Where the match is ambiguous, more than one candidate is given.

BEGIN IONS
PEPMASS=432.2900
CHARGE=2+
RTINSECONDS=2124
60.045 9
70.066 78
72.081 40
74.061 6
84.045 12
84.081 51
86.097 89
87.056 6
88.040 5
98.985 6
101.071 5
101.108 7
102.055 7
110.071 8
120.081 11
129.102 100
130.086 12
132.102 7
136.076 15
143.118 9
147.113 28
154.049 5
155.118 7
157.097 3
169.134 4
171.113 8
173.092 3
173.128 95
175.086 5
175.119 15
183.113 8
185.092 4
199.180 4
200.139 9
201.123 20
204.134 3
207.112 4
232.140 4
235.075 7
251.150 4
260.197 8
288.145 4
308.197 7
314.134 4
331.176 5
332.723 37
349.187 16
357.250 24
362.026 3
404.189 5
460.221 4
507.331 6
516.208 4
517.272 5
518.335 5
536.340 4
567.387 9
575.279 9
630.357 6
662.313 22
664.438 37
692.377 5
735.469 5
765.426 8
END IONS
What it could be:
1. KAPPIPLK	0.99
Elemental formula: C42H74N10O9
Explained intensity: 54%
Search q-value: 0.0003
Species: Homo sapiens
Observed mass: 862.565 Da
Order not fixed by the main ion series: P4-I5
Peak assignments:
m/z 70.066: immonium P
m/z 84.081: immonium K-NH3
m/z 86.097: immonium L/I
m/z 101.108: a1
m/z 129.102: y1-H2O
m/z 130.086: y1-NH3
m/z 147.113: y1
m/z 183.113: b2-NH3
m/z 200.139: b2
m/z 260.197: y2
m/z 308.197: int PPI
m/z 332.723: y6++
m/z 357.250: y3
m/z 507.331: b5
m/z 518.335: int PPIPL
m/z 567.387: y5
m/z 664.438: y6
m/z 735.469: y7

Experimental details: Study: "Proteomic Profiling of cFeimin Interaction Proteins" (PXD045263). Species: Homo sapiens. Conditions of this sample: strain: HSkMC; material: skeletal muscle cells; genotype: overexpression of Flag-tagged cFeimin; treatment: adenoviral infection; bait Flag-cFeimin; time: 48 h differentiation; extract: anti-Flag (DYKDDDK) agarose pull-down; fraction: gel region 75-150 kDa. Digestion of the proteins employed trypsin. Spectra were recorded on Orbitrap Fusion using HCD fragmentation.